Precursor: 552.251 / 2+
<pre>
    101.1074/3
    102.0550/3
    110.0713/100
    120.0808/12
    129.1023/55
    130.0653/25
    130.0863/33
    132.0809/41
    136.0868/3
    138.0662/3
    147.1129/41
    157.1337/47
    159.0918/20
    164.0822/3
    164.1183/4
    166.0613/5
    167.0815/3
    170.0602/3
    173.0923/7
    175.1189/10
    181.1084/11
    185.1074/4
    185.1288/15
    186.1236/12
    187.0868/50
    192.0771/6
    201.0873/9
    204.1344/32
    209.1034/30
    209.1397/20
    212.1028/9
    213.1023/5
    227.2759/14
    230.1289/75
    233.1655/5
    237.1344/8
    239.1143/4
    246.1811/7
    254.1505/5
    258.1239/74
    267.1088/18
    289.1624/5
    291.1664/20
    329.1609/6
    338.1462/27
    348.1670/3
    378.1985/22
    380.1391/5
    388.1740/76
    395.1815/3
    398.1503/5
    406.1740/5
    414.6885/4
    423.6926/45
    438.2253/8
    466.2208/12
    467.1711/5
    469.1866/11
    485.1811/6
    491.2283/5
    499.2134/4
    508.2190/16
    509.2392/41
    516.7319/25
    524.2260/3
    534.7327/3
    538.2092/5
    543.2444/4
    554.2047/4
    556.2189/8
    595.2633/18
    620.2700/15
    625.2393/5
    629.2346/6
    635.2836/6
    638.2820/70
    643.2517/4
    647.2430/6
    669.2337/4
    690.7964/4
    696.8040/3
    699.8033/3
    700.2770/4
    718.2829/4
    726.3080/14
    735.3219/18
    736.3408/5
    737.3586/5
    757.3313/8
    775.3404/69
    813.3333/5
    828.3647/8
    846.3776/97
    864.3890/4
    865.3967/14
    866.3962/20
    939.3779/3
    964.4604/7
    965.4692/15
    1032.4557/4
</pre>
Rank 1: AWAHEMSSGK
Confidence: near certain, 99%
PTMs: none
Chemical formula: C47H70N14O15S
Intensity explained: 70%
Backbone bonds with an ion: 9 of 9
Measured neutral mass: 1102.487 Da
Residues whose order the peaks leave open: none
Identified fragments: 101.1074 immonium K; 102.0550 immonium E; 110.0713 immonium H; 129.1023 y1-H2O; 130.0863 y1-NH3; 147.1129 y1; 159.0918 immonium W; 181.1084 internal AH-CO; 186.1236 y2-H2O; 204.1344 y2; 209.1034 internal AH; 230.1289 a2; 239.1143 internal HE-CO; 258.1239 b2; 267.1088 internal HE; 291.1664 y3; 329.1609 b3; 338.1462 internal AHE; 378.1985 y4; 380.1391 internal HEM-H2O; 388.1740 y7 2+; 395.1815 internal WAH; 398.1503 internal HEM; 414.6885 y8-H2O 2+; 423.6926 y8 2+; 438.2253 a4; 466.2208 b4; 469.1866 internal AHEM; 485.1811 internal HEMS; 491.2283 y5-H2O; 508.2190 y9-NH3 2+; 509.2392 y5; 516.7319 y9 2+; 524.2260 internal WAHE; 543.2444 parent-H2O 2+; 595.2633 b5; 620.2700 y6-H2O; 638.2820 y6; 726.3080 b6; 757.3313 y7-H2O; 775.3404 y7; 813.3333 b7; 828.3647 y8-H2O; 846.3776 y8; 939.3779 b9-H2O; 1032.4557 y9

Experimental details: Enzymatic digestion was performed using trypsin. The peptide ions were fragmented by HCD.